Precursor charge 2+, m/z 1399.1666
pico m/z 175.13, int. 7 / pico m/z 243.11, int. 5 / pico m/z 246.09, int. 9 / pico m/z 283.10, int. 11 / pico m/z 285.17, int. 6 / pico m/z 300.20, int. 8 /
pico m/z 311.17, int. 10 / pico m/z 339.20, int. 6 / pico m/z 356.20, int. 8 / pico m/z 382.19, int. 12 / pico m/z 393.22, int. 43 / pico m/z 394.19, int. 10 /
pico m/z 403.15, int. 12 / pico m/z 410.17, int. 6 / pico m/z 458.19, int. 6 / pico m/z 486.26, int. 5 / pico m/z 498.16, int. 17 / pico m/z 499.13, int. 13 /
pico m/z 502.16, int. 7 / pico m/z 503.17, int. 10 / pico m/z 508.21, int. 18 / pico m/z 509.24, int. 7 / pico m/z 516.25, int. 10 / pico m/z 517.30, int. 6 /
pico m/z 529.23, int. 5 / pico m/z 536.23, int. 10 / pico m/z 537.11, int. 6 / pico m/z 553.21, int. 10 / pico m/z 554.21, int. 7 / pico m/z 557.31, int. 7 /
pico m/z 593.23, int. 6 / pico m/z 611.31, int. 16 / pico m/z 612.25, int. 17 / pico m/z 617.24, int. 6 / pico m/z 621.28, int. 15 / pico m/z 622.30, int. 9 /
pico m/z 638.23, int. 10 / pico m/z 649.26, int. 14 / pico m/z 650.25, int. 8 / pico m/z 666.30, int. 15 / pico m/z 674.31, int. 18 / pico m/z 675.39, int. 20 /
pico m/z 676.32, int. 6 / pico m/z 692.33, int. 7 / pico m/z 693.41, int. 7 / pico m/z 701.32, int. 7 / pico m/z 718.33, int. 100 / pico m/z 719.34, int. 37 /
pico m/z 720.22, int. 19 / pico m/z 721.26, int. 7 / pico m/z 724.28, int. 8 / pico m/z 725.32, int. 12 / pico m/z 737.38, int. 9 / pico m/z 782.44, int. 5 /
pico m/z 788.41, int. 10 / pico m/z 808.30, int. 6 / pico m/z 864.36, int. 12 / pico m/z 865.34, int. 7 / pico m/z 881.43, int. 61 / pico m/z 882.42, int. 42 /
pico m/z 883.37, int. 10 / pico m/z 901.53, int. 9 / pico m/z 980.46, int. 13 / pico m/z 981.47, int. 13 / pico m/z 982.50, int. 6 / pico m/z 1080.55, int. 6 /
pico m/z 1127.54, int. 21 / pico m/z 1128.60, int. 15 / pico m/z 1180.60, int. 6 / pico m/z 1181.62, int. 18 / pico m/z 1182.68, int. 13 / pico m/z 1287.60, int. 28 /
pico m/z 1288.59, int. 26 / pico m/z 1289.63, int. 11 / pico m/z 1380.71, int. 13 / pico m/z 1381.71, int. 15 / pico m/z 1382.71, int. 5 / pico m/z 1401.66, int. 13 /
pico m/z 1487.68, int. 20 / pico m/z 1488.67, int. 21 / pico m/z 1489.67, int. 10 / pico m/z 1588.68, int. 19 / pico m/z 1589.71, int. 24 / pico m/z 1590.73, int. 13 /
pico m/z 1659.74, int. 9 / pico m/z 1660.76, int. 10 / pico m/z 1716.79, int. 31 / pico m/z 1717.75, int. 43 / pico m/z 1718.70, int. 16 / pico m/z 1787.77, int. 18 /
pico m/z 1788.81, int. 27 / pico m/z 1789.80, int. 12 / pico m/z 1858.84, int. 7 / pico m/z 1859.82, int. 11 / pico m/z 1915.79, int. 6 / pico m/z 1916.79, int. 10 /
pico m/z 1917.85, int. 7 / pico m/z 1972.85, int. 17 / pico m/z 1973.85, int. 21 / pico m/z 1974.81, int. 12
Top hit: YFAGN[Deamidated]LASGGAAGATSLC[Carbamidomethyl]FVYPLDFAR, probability 0.55 / something unlisted, probability 0.45
Measured neutral mass: 2796.319 Da
Identified fragments: 175.13 = y1; 246.09 = y2; 393.22 = y3; 508.21 = y4; 621.28 = y5; 718.33 = y6; 881.43 = y7; 980.46 = y8; 1127.54 = y9; 1287.60 = y10; 1487.68 = y12; 1588.68 = y13; 1659.74 = y14; 1716.79 = y15; 1787.77 = y16; 1858.84 = y17; 1915.79 = y18; 1972.85 = y19; 311.17 = b2; 382.19 = b3; 554.21 = b5; 1916.79 = b20; 701.32 = y6-NH3; 536.23 = b5-H2O; 649.26 = b6-H2O; 808.30 = b8-NH3; 283.10 = a2; 864.36 = b9-H2O or y7-NH3; 394.19 = y3 isotope; 509.24 = y4 isotope; 719.34 = y6 isotope; 1128.60 = y9 isotope; 1288.59 = y10 isotope; 1488.67 = y12 isotope; 1660.76 = y14 isotope; 1917.85 = b20 isotope; 1973.85 = y19 isotope

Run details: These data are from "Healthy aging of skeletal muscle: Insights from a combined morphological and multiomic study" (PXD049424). Derived from Homo sapiens. Label-free proteomic profiling of healthy human skeletal muscle biopsies from two groups, to describe molecular differences in muscle under physiological conditions. The proteomes of the two groups were compared as part of a combined morphological, transcriptomic and proteomic study. Recorded for this sample: material: skeletal muscle biopsy; clinical group: healthy (no neuromuscular disorder); extract: whole tissue protein lysate, tryptic digest. The protease used was trypsin. Run on Orbitrap Fusion Lumos, fragmented with HCD. Fragment m/z values are accurate only to about 0.5.